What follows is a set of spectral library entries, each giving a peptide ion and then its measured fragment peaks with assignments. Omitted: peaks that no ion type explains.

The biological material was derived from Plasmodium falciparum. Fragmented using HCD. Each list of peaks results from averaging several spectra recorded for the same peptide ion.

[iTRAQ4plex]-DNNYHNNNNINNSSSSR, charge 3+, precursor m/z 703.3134
```text
978.465 ... 214 [y(9)]
916.391 ... 129 [y(16)-NH3(2+)]
864.426 ... 261 [y(8)]
788.349 ... 218 [b(5)]
760.357 ... 164 [a(5)]
751.336 ... 862 [y(7)]
734.312 ... 172 [y(7)-NH3]
651.289 ... 1000 [b(4)]
637.293 ... 390 [y(6)]
623.294 ... 338 [a(4)]
623.254 ... 204 [b(9)(2+) 13C]
622.764 ... 287 [b(9)(2+)]
614.748 ... 375 [b(9)-NH3(2+) 13C]
614.252 ... 347 [b(9)-NH3(2+)]
566.239 ... 261 [b(8)(2+) 13C]
565.743 ... 220 [b(8)(2+)]
557.230 ... 180 [b(8)-NH3(2+)]
523.250 ... 381 [y(5)]
508.721 ... 234 [b(7)(2+)]
488.224 ... 780 [b(3)]
451.699 ... 440 [b(6)(2+)]
436.217 ... 173 [y(4)]
394.677 ... 294 [b(5)(2+)]
374.180 ... 144 [b(2)]
260.137 ... 182 [b(1)]
229.094 ... 499 [int NN]
202.083 ... 183 [int NS]
184.072 ... 273 [int NS-H2O]
175.120 ... 222 [y(1)]
145.109 ... 230 [tag ion]
136.076 ... 194 [immonium Y]
110.072 ... 955 [immonium H]
```
Certainty: near certain, 99%

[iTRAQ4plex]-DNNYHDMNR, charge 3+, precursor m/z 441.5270
```text
672.292 ... 154 [y(5)]
655.265 ... 25 [y(5)-NH3]
651.289 ... 126 [b(4)]
623.294 ... 165 [a(4)]
535.232 ... 428 [y(4)]
518.206 ... 53 [y(4)-NH3]
488.225 ... 551 [b(3)]
471.198 ... 39 [b(3)-NH3]
460.230 ... 190 [a(3)]
452.192 ... 100 [b(6)(2+)]
420.204 ... 356 [y(3)]
403.177 ... 48 [y(3)-NH3]
374.181 ... 144 [b(2)]
346.186 ... 28 [a(2)]
336.649 ... 101 [y(5)(2+)]
289.164 ... 60 [y(2)]
272.137 ... 119 [y(2)-NH3]
260.138 ... 116 [b(1)]
253.094 ... 94 [int HD]
247.076 ... 35 [int DM]
246.092 ... 23 [int MN]
229.094 ... 41 [int NN]
219.081 ... 65 [int DM-CO]
175.120 ... 225 [y(1)]
158.093 ... 54 [y(1)-NH3]
145.109 ... 98 [tag ion]
136.076 ... 602 [immonium Y]
110.072 ... 1000 [immonium H]
104.053 ... 54 [immonium M]
```
Certainty: near certain, 99%

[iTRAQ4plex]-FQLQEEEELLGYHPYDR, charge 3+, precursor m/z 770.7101
```text
1290.635 ... 42 [b(9)]
1177.551 ... 246 [b(8)]
1133.575 ... 74 [y(9)]
1048.510 ... 193 [b(7)]
1020.493 ... 261 [y(8)]
919.467 ... 242 [b(6)]
907.408 ... 550 [y(7)]
850.386 ... 108 [y(6)]
790.424 ... 311 [b(5)]
687.323 ... 243 [y(5)]
661.381 ... 406 [b(4)]
633.390 ... 48 [a(4)]
550.264 ... 1000 [y(4)]
533.321 ... 409 [b(3)]
533.238 ... 139 [y(4)-NH3]
510.750 ... 46 [y(8)(2+)]
505.327 ... 91 [a(3)]
471.235 ... 56 [int LGYH]
454.207 ... 55 [y(7)(2+)]
453.209 ... 62 [y(3)]
420.236 ... 371 [b(2)]
388.135 ... 64 [int EEE]
376.150 ... 61 [int PYD]
370.125 ... 91 [int EEE-H2O]
358.152 ... 135 [int GYH]
344.165 ... 117 [y(5)(2+)]
301.131 ... 68 [int YH]
292.178 ... 159 [b(1)]
290.147 ... 53 [y(2)]
273.120 ... 49 [y(2)-NH3]
264.183 ... 49 [a(1)]
261.124 ... 58 [int PY]
259.093 ... 263 [int EE]
258.109 ... 77 [int QE]
243.134 ... 44 [int EL]
242.150 ... 54 [int QL]
241.082 ... 278 [int EE-H2O]
235.119 ... 84 [int HP]
233.129 ... 89 [int PY-CO]
231.098 ... 56 [int EE-CO]
215.139 ... 77 [int EL-CO]
175.119 ... 542 [y(1)]
158.093 ... 44 [y(1)-NH3]
145.108 ... 251 [tag ion]
136.076 ... 422 [immonium Y]
110.072 ... 654 [immonium H]
```
Certainty: near certain, 99%

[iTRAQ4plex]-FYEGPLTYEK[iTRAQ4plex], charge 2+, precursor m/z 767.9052
```text
1243.635 ... 175 [y(9)]
1080.571 ... 152 [y(8)]
1062.560 ... 76 [y(8)-H2O]
951.528 ... 560 [y(7)]
934.479 ... 70 [b(7)-H2O]
933.518 ... 58 [y(7)-H2O]
894.507 ... 356 [y(6)]
876.497 ... 29 [y(6)-H2O]
851.443 ... 92 [b(6)]
823.449 ... 62 [a(6)]
797.455 ... 67 [y(5)]
758.901 ... 64 [prec-H2O(2+)]
738.360 ... 43 [b(5)]
684.370 ... 511 [y(4)]
666.359 ... 49 [y(4)-H2O]
641.306 ... 305 [b(4)]
584.284 ... 488 [b(3)]
583.322 ... 576 [y(3)]
556.289 ... 160 [a(3)]
455.242 ... 144 [b(2)]
427.247 ... 56 [a(2)]
420.258 ... 425 [y(2)]
402.247 ... 227 [y(2)-H2O]
369.214 ... 55 [int GPLT]
350.135 ... 35 [int YEG]
312.192 ... 41 [int PLT]
294.181 ... 65 [int PLT-H2O]
293.113 ... 28 [int YE]
292.178 ... 463 [b(1)]
291.215 ... 1000 [y(1)]
268.166 ... 39 [int GPL]
265.118 ... 40 [int TY]
264.183 ... 179 [a(1)]
237.124 ... 34 [int TY-CO]
211.144 ... 42 [int PL]
183.149 ... 60 [int PL-CO]
155.082 ... 46 [int GP]
145.109 ... 810 [tag ion]
136.076 ... 216 [immonium Y]
127.087 ... 42 [int GP-CO]
```
Certainty: near certain, 99%

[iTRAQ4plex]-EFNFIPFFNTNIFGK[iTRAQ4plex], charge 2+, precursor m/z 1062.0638
```text
1441.793 ... 30 [y(11)]
1328.714 ... 358 [y(10)]
1311.689 ... 51 [y(10)-NH3]
1231.664 ... 20 [y(9)]
1084.595 ... 51 [y(8)]
937.525 ... 67 [y(7)]
920.506 ... 20 [y(7)-NH3]
823.483 ... 57 [y(6)]
795.418 ... 285 [b(5)]
778.393 ... 35 [b(5)-NH3]
767.422 ... 78 [a(5)]
722.431 ... 67 [y(5)]
721.331 ... 50 [int PFFNTN]
682.333 ... 1000 [b(4)]
664.322 ... 24 [b(4)-H2O]
654.338 ... 520 [a(4)]
608.391 ... 90 [y(4)]
607.287 ... 23 [int PFFNT]
535.264 ... 533 [b(3)]
518.240 ... 18 [b(3)-NH3]
507.272 ... 56 [a(3)]
506.240 ... 41 [int PFFN]
495.306 ... 279 [y(3)]
421.221 ... 90 [b(2)]
393.227 ... 18 [a(2)]
392.197 ... 29 [int PFF]
348.237 ... 156 [y(2)]
291.215 ... 103 [y(1)]
274.152 ... 163 [b(1)]
262.120 ... 37 [int FN]
246.158 ... 55 [a(1)]
245.129 ... 51 [int PF]
228.134 ... 19 [int NI]
217.133 ... 33 [int PF-CO]
216.098 ... 28 [int NT]
145.107 ... 58 [tag ion]
```
Certainty: near certain, 99%

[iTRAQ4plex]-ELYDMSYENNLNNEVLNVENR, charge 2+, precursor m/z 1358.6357
```text
1670.821 ... 29 [y(14)]
1541.776 ... 44 [y(13)]
1427.736 ... 36 [y(12)]
1313.689 ... 37 [y(11)]
1200.603 ... 80 [y(10)]
1183.578 ... 30 [y(10)-NH3]
1175.513 ... 30 [b(8)]
1086.565 ... 45 [y(9)]
1028.459 ... 49 [b(7)-H2O]
972.516 ... 38 [y(8)]
883.404 ... 110 [b(6)]
865.393 ... 176 [b(6)-H2O]
855.407 ... 28 [a(6)]
843.474 ... 123 [y(7)]
796.372 ... 128 [b(5)]
768.377 ... 33 [a(5)]
744.405 ... 149 [y(6)]
665.331 ... 1000 [b(4)]
647.321 ... 35 [b(4)-H2O]
631.320 ... 146 [y(5)]
614.294 ... 69 [y(5)-NH3]
550.303 ... 220 [b(3)]
522.308 ... 171 [a(3)]
517.277 ... 87 [y(4)]
457.207 ... 28 [int NNEV]
418.207 ... 108 [y(3)]
387.238 ... 462 [b(2)]
359.243 ... 72 [a(2)]
358.138 ... 59 [int ENN]
343.163 ... 60 [int NEV]
342.180 ... 30 [int NNL]
327.204 ... 34 [int VLN]
289.164 ... 285 [y(2)]
274.153 ... 622 [b(1)]
272.137 ... 113 [y(2)-NH3]
246.158 ... 268 [a(1)]
244.094 ... 60 [int EN]
229.120 ... 31 [int EV]
229.094 ... 80 [int NN]
228.135 ... 75 [int NL]
226.084 ... 40 [int EN-H2O]
214.120 ... 38 [int NV]
200.140 ... 34 [int NL-CO]
186.125 ... 33 [int NV-CO]
175.120 ... 212 [y(1)]
158.093 ... 47 [y(1)-NH3]
145.110 ... 225 [tag ion]
136.077 ... 106 [immonium Y]
```
Certainty: near certain, 99%